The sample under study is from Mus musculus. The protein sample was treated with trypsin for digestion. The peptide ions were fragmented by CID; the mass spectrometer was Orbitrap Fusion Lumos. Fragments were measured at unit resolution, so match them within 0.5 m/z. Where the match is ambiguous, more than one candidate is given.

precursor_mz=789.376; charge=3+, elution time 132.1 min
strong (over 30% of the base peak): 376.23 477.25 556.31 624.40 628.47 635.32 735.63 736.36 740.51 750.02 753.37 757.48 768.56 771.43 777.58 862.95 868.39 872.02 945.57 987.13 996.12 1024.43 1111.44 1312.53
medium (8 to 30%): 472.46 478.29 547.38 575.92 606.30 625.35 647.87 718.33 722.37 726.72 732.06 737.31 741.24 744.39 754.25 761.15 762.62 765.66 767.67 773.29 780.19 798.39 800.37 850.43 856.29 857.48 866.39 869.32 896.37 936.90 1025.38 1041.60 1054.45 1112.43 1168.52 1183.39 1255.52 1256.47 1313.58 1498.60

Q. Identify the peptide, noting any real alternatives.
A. (+229.16)-GAGGYTC(+57.02)QSGSGWDEFTK(+229.16) [99%]

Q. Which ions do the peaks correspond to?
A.
* 376.23 = y1
* 477.25 = y2
* 478.29 = y2 M+1
* 556.31 = b9++
* 575.92 = b10-H2O++
* 606.30 = y3-H2O
* 624.40 = y3
* 625.35 = y3 M+1
* 628.47 = y9++ or b11++
* 635.32 = b5
* 647.87 = b12-H2O++
* 718.33 = b6-H2O
* 735.63 = y11++
* 736.36 = b6
* 737.31 = b6 M+1
* 750.02 = b13++
* 753.37 = y4
* 754.25 = y4 M+1
* 798.39 = b14-H2O++
* 850.43 = y5-H2O
* 862.95 = b15-H2O++
* 866.39 = y13++
* 868.39 = y5
* 869.32 = y5 M+1
* 872.02 = b15++
* 896.37 = b7
* 945.57 = b16++
* 987.13 = b17-H2O++
* 996.12 = b17++
* 1024.43 = b8
* 1025.38 = b8 M+1
* 1054.45 = y6
* 1111.44 = y7 or b9
* 1168.52 = b10
* 1255.52 = y9 or b11
* 1312.53 = b12
* 1313.58 = b12 M+1
* 1498.60 = b13